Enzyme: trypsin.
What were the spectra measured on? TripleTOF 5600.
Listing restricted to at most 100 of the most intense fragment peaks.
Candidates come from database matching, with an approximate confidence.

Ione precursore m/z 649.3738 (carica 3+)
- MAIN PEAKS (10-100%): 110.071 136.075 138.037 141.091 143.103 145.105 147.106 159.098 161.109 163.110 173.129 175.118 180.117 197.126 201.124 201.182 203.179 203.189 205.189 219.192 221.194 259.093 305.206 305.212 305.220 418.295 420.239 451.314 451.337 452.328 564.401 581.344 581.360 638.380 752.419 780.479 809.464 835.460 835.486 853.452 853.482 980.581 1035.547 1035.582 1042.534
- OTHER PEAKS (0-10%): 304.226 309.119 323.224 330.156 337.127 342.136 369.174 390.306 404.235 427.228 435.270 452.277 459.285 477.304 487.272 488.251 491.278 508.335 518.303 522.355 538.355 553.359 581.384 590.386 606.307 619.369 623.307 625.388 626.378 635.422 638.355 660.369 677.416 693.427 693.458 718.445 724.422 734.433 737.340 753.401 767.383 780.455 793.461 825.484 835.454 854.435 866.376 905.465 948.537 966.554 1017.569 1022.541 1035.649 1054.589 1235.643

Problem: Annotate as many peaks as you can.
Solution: 136.075 (immonium Y) | 305.212 (whole tag) | 390.306 (a1) | 418.295 (b1) | 451.314 (y1) | 553.359 (a2) | 564.401 (y2) | 581.360 (b2) | 638.380 (b3) | 693.458 (y3) | 752.419 (b4) | 780.479 (y4) | 835.460 (b5-18) | 853.482 (b5) | 948.537 (b6-18) | 966.554 (b6) | 980.581 (y6) | 1035.582 (b7-18)

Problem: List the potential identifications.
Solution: [iTRAQ8plex]-IYGNTLSISEIK[iTRAQ8plex]
Certainty: confident

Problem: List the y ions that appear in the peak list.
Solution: y1, y2, y3, y4 and y6.

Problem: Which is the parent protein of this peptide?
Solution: phosphoglucomutase (alpha-D-glucose-1,6-bisphosphate-dependent) (DS421_19g675230, A0A6B9VF09), residues 216 to 227; it is shared, with other genes numbering 2.